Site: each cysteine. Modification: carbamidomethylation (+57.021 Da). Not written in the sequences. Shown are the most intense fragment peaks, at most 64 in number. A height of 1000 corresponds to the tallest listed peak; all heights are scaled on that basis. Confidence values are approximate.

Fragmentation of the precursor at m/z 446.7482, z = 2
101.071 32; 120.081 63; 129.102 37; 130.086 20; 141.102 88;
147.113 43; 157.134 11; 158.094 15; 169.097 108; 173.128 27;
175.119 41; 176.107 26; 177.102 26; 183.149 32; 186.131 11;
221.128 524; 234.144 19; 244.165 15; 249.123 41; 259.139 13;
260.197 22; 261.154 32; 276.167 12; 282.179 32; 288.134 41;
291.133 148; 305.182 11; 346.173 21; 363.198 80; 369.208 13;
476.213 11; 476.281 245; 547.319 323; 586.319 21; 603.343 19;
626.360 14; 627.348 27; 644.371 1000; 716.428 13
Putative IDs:
- TFPALSTR (high)
Elemental formula: C40H65N11O12
Precursor error: +0.5 ppm
Bonds covered: 6 of 7
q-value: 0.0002
Observed mass: 891.482 Da
Order taken from the database: T1-F2
Explained peaks:
* 644.37 = y(6)
* 221.13 = a(2)
* 547.32 = y(5)
* 476.28 = y(4)
* 169.10 = internal-PA
* 141.10 = internal-PA-CO
* 363.20 = y(3)
* 120.08 = immonium F
* 249.12 = b(2)
* 175.12 = y(1)
* 282.18 = internal-PAL
* 627.35 = y(6)-NH3
* 346.17 = b(3)
* 158.09 = y(1)-NH3
* 626.36 = y(6)-H2O
* 259.14 = y(2)-NH3
* 276.17 = y(2)

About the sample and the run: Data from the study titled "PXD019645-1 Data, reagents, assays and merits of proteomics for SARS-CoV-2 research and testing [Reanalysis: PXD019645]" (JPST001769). Digest: trypsin. Instrument used: Orbitrap Fusion Lumos.